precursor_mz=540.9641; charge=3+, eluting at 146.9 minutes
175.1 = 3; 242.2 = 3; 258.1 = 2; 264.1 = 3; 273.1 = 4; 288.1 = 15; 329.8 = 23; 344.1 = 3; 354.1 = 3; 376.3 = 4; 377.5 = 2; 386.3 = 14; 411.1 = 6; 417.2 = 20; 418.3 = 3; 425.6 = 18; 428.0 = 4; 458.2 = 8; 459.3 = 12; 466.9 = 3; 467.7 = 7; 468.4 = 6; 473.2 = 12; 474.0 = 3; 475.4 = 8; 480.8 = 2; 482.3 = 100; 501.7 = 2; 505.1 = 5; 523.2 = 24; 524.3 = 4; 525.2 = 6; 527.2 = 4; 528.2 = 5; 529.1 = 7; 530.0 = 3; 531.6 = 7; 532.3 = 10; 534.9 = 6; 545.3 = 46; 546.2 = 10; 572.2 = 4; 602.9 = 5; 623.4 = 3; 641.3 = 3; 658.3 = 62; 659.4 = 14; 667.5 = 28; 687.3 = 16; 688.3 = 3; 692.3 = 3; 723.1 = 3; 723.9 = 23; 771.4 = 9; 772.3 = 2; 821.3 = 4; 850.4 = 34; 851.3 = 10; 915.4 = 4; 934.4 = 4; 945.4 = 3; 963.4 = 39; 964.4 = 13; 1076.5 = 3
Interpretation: [+229.1629]-ENVDYIIQELR
Confidence: very high, 99%
PTMs: a TMT 6/10/11-plex tag on the N-terminus
Explained intensity: 77%
Cleavages seen: 9 of 10
Measured neutral mass: 1619.870 Da
Interpreted peaks: {"y(1)": 175.1, "y(2)": 288.1, "y(3)": 417.2, "y(4)": 545.3, "y(4)²⁺": 273.1, "y(5)": 658.3, "y(5)²⁺": 329.8, "y(6)": 771.4, "y(6)²⁺": 386.3, "y(7)": 934.4, "y(7)²⁺": 467.7, "y(8)²⁺": 525.2, "b(2)": 473.2, "b(3)": 572.2, "b(4)": 687.3, "b(5)": 850.4, "b(5)²⁺": 425.6, "b(6)": 963.4, "b(6)²⁺": 482.3, "b(7)": 1076.5, "b(8)²⁺": 602.9, "b(9)²⁺": 667.5, "b(10)²⁺": 723.9, "y(4)-H2O": 527.2, "y(5)-NH3": 641.3, "y(3)+i": 418.3, "y(4)+i": 546.2, "y(5)+i": 659.4, "b(4)+i": 688.3, "y(6)+i": 772.3, "b(5)+i": 851.3, "b(6)+i": 964.4}

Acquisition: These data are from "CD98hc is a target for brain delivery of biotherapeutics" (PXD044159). The sample comes from Homo sapiens. The proteins were cleaved with trypsin. Tandem mass spectra were obtained on Orbitrap Fusion by means of CID fragmentation. Fragment masses are of low resolution, good to about 0.5 m/z.